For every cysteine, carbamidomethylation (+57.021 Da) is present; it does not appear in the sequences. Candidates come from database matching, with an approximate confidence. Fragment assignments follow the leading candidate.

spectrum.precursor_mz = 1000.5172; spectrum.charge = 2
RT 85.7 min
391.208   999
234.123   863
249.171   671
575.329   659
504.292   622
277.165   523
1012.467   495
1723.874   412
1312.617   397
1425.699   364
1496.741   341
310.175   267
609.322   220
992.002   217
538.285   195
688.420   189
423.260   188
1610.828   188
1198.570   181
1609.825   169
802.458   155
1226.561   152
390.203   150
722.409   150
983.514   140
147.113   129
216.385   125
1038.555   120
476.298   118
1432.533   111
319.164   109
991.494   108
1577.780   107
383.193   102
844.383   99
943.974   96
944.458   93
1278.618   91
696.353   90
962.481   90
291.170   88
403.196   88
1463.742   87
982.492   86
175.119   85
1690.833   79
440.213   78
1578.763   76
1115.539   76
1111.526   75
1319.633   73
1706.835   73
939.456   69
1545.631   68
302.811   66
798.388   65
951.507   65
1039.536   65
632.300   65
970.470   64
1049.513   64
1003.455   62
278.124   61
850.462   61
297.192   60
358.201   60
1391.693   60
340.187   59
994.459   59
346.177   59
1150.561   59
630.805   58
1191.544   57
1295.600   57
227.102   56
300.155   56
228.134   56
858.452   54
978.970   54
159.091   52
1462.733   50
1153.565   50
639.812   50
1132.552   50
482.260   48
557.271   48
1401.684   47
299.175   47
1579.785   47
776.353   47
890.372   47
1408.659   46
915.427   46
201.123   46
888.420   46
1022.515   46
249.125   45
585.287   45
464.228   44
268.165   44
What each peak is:
mz,ion
147.113,y1
228.134,internal NL
249.171,a2
277.165,b2
300.155,internal LAD
310.175,y2
391.208,b3
423.260,y3
476.298,a4
504.292,b4
538.285,y4
575.329,b5
609.322,y5
630.805,b11-18^2+
639.812,b11^2+
688.420,b6
696.353,b12^2+
722.409,y6
802.458,b7
850.462,y7
951.507,y8
962.481,b8
991.494,precursor-18^2+
992.002,precursor-17^2+
1038.555,y9
1049.513,b9
1132.552,b10-18
1150.561,b10
1198.570,y10
1278.618,b11
1295.600,y11-17
1312.617,y11
1391.693,b12
1408.659,y12-17
1425.699,y12
1462.733,b13
1463.742,b13 13C
1496.741,y13
1577.780,b14
1609.825,y14
1610.828,y14 13C
1690.833,b15
1706.835,y15-17
1723.874,y15
Match: (+26)-IHNLALNCSTQLADLYK
Reliability: 65%
Competing matches: other (35%)
Precursor neutral mass: 1999.020 Da

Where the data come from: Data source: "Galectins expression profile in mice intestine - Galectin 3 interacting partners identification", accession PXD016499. The analysed material came from Mus musculus. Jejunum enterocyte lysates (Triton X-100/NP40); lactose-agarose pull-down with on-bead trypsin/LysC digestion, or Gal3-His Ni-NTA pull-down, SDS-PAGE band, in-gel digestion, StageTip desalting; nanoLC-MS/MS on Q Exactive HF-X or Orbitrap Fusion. The sample: strain: C57BL/6; material: jejunum enterocytes. The digestion used trypsin. Dissociation method: HCD.